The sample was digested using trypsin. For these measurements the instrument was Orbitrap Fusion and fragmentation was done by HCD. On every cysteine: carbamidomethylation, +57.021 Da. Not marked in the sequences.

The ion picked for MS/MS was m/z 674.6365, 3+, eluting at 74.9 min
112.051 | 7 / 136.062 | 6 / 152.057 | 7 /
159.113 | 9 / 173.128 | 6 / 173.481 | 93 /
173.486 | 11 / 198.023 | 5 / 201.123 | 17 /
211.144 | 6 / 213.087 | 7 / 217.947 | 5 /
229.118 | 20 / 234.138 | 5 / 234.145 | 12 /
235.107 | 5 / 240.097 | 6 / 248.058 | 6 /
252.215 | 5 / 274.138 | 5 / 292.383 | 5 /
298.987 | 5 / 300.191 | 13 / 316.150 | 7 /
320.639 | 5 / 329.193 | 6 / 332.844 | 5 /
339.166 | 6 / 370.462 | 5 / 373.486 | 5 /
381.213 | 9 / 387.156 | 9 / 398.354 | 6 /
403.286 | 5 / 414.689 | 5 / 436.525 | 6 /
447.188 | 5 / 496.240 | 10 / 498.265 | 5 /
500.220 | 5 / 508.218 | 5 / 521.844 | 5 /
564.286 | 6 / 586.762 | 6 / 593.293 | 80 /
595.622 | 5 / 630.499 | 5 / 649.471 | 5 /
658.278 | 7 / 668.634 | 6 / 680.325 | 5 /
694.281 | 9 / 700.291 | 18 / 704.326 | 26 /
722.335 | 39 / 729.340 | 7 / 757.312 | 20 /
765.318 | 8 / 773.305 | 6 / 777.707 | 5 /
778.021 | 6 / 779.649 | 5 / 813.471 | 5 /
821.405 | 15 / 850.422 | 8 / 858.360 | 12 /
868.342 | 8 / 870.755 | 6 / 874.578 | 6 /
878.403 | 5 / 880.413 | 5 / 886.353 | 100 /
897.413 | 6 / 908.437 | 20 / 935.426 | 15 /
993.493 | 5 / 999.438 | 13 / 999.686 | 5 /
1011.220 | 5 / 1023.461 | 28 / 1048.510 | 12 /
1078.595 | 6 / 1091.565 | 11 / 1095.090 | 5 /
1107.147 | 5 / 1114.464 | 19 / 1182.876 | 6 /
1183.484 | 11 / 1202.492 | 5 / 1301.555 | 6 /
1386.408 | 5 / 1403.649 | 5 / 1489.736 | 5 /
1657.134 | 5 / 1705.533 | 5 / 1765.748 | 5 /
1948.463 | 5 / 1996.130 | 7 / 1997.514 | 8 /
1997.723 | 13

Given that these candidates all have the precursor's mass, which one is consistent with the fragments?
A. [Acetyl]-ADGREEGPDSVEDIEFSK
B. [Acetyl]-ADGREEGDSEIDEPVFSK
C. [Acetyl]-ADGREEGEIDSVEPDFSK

Candidate C.

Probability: 0.99
Interpreted peaks:
201.123  internal-ID-28
213.087  internal-PD
229.118  internal-ID
234.145  y2
235.107  internal-FS
316.150  internal-IDS
381.213  y3
447.188  internal-PDFS
496.240  y4
500.220  b9^2
593.293  y5
668.634  precursor-18^3
700.291  b6
704.326  y6-18
722.335  y6
757.312  b7
821.405  y7
858.360  a8
868.342  b8-18
886.353  b8
897.413  y16^2
908.437  y8
999.438  b9
1023.461  y9
1114.464  b10
1183.484  b11-18